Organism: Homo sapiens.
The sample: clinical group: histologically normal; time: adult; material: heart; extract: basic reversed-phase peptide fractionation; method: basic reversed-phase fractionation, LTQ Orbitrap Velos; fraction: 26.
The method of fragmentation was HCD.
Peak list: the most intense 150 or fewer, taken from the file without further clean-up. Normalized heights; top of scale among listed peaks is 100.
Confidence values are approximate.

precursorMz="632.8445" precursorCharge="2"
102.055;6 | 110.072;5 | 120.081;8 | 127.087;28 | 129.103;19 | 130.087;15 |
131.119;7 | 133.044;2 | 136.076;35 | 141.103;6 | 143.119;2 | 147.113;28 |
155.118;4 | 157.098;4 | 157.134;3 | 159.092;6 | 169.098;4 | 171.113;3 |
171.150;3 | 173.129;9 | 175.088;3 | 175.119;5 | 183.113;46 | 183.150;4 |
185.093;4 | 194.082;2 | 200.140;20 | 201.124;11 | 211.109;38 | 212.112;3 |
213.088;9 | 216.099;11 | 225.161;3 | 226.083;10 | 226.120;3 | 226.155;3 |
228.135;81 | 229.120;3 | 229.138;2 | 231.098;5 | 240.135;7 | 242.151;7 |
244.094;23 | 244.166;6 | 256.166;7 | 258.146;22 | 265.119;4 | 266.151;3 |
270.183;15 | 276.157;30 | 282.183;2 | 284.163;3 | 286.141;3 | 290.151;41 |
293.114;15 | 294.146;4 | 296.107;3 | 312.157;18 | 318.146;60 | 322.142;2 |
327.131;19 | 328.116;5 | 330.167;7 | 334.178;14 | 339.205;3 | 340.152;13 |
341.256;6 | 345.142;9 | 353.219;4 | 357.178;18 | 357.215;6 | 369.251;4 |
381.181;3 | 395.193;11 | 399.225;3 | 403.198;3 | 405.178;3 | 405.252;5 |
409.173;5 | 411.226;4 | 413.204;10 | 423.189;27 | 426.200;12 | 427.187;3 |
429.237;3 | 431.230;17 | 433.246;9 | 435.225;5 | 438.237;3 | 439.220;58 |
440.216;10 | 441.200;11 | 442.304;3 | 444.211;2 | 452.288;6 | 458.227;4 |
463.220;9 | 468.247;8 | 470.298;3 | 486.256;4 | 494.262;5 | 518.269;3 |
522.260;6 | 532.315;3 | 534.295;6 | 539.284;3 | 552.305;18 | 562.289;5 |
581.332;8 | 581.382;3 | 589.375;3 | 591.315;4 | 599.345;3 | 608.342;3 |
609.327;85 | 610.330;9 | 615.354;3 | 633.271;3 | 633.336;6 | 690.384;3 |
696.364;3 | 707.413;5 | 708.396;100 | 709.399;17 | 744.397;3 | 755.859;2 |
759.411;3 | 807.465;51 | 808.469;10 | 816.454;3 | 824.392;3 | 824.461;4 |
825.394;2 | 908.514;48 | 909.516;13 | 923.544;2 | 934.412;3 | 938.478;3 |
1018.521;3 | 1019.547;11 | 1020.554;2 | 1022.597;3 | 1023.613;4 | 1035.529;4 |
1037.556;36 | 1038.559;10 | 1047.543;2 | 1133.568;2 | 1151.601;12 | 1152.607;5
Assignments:
* 102.055 = immonium E
* 129.103 = y1-H2O
* 130.087 = y1-NH3
* 136.076 = immonium Y
* 143.119 = int(GL-CO)
* 147.113 = y1
* 157.098 = int(VG)
* 171.113 = int(GL)
* 173.129 = int(TV-CO)
* 183.113 = int(TV-H2O)
* 200.140 = a2
* 201.124 = int(TV)
* 211.109 = b2-NH3
* 212.112 = b2-NH3 iso1
* 213.088 = int(ET-H2O)
* 216.099 = int(NE-CO)
* 226.083 = int(NE-H2O)
* 228.135 = b2
* 229.138 = b2 iso1
* 231.098 = int(ET)
* 244.094 = int(NE)
* 256.166 = int(VVG)
* 258.146 = y2-H2O
* 265.119 = int(YQ(deam)-CO)
* 270.183 = int(VGL)
* 276.157 = y2
* 293.114 = int(YQ(deam))
* 312.157 = int(ETV-H2O)
* 327.131 = int(NET-H2O)
* 330.167 = int(ETV)
* 334.178 = int(GLY)
* 340.152 = b3-NH3
* 345.142 = int(NET)
* 357.178 = b3
* 357.215 = int(TVVG)
* 369.251 = int(VVGL)
* 429.237 = int(ETVV)
* 433.246 = int(VGLY)
* 439.220 = y3
* 440.216 = b4-H2O
* 441.200 = b4-NH3
* 444.211 = int(NETV)
* 458.227 = b4
* 463.220 = int(GLYQ(deam))
* 534.295 = y4-H2O
* 539.284 = b5-H2O
* 552.305 = y4
* 609.327 = y5
* 610.330 = y5 iso1
* 696.364 = b7-NH3
* 708.396 = y6
* 709.399 = y6 iso1
* 807.465 = y7
* 808.469 = y7 iso1
* 908.514 = y8
* 909.516 = y8 iso1
* 1019.547 = y9-H2O
* 1020.554 = y9-H2O iso1
* 1037.556 = y9
* 1038.559 = y9 iso1
* 1151.601 = y10
* 1152.607 = y10 iso1
Peptide candidates: {"LNETVVGLYQ(deam)K": 0.99}
Formula: C57H93N13O19 | Monoisotopic mass: 1263.6711 Da | Precursor mass error: +2.7 ppm | Matched intensity: 69% | Backbone bonds with an ion: 10 of 10 | Measured neutral mass: 1263.674 Da | Residues the ladder does not order: none